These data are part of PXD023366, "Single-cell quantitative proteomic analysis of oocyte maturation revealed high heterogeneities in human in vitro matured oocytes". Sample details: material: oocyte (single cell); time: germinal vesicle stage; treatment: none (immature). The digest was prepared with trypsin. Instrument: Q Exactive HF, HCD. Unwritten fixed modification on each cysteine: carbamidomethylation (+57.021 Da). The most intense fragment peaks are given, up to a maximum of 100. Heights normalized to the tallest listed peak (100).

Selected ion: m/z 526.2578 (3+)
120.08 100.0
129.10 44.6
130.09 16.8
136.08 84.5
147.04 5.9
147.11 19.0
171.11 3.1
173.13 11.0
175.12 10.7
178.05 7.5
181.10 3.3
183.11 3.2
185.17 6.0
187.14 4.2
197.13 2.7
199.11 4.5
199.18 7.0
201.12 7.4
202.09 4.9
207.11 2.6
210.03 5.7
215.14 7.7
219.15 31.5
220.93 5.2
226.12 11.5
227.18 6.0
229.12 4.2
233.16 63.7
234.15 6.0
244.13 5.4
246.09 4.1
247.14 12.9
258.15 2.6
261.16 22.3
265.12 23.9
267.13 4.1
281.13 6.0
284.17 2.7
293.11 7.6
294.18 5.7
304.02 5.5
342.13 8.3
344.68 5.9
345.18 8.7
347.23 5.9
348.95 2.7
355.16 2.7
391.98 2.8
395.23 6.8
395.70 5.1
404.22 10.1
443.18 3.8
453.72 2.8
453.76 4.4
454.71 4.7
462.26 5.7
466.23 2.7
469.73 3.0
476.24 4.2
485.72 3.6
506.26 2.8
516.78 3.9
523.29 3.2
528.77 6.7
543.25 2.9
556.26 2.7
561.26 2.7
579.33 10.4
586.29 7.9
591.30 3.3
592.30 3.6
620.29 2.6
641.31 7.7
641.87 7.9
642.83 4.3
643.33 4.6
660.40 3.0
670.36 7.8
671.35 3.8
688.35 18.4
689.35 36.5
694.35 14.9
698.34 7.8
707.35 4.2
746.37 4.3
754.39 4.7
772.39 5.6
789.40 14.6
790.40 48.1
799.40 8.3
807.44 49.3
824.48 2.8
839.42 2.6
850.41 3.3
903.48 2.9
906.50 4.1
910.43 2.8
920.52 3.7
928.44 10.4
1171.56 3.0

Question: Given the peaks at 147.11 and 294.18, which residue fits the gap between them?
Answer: Subtraction gives 147.07, which matches the residue mass of phenylalanine (F) (147.07).

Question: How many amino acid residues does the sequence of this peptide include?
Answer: The peptide is 12 residues long.

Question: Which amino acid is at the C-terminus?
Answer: K, that is, lysine.

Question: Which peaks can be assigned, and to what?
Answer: imm. F 120.08, imm. Y 136.08, y(1)-H2O 129.10, a(2) 265.12, y(1) 147.11, y(1)-NH3 130.09, y(7) 928.44, y(6) 799.40, y(9)^2+ 586.29, y(11)-H2O^2+ 698.34, y(5) 670.36, b(2) 293.11, y(3) 395.23, y(8)^2+ 528.77, y(2) 294.18, y(10)^2+ isotope 643.33, y(10)^2+ 642.83, y(11)^2+ 707.35, y(4) 523.29, y(9) 1171.56, y(4)-NH3 506.26, y(7)-H2O 910.43

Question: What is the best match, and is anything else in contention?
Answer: YELDKEEFQTFK (99%)

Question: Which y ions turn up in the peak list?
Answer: y1, y2, y3, y4, y5, y6, y7, y8, y9, y10 and y11.

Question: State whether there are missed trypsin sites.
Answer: The sequence shows 1: after K5.